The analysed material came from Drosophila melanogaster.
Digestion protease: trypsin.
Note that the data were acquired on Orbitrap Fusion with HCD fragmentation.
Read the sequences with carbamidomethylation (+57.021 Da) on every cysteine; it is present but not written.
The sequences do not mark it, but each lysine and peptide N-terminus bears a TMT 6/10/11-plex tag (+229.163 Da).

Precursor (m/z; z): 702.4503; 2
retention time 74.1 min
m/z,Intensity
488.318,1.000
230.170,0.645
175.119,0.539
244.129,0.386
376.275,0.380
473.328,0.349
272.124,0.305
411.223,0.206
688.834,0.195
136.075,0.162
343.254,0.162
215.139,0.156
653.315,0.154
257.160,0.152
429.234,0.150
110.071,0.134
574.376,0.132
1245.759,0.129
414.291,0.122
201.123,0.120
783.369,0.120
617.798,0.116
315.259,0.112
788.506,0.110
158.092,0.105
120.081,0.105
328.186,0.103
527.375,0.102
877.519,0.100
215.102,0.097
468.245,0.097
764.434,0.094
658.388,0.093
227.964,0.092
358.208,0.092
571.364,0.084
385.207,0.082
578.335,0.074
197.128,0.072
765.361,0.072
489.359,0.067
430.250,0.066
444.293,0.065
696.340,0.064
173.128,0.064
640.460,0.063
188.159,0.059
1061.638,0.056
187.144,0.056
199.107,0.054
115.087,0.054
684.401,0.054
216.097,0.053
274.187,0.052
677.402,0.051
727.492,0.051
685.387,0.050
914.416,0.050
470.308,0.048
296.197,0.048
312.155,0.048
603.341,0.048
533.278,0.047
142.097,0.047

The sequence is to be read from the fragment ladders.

Since the precursor at m/z 702.4503 has charge 2+, its neutral mass is 1402.886 Da.

y ions in order from the C-terminus, measured from water plus a proton (19.018):
y1 376.275: +357.257 = K(+229.16)
y3 578.335: +202.060 = a gap (could be A + M, or D + S, in either order)
y4 677.402: +99.067 = V
y5 764.434: +87.032 = S
y6 877.519: +113.085 = L/I
y8 1061.638: +184.119 = a gap (could be A + L/I, in either order)
From the last y ion to the whole peptide (MH+): 342.26 = L/I with the terminal +229.16

b series, reading in from the N-terminus, initial value a proton (1.007):
b1 343.254: +342.247 = L/I with the terminal +229.16
b2 414.291: +71.037 = A
b3 527.375: +113.084 = L/I
b4 640.460: +113.085 = L/I
b5 727.492: +87.032 = S

Together the steps give LALLSV{202.060}K, with each open stretch written as its mass. Any L could be I.

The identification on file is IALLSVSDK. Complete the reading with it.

202.060 = SD (calculated 202.059)
Total: 1402.880 Da calculated, 1402.886 Da from the precursor.

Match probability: 99%
Peaks accounted for: 230.170 -> whole tag | 315.259 -> a1 | 343.254 -> b1 | 376.275 -> y1 | 414.291 -> b2 | 527.375 -> b3 | 578.335 -> y3 | 640.460 -> b4 | 677.402 -> y4 | 727.492 -> b5 | 764.434 -> y5 | 877.519 -> y6 | 1061.638 -> y8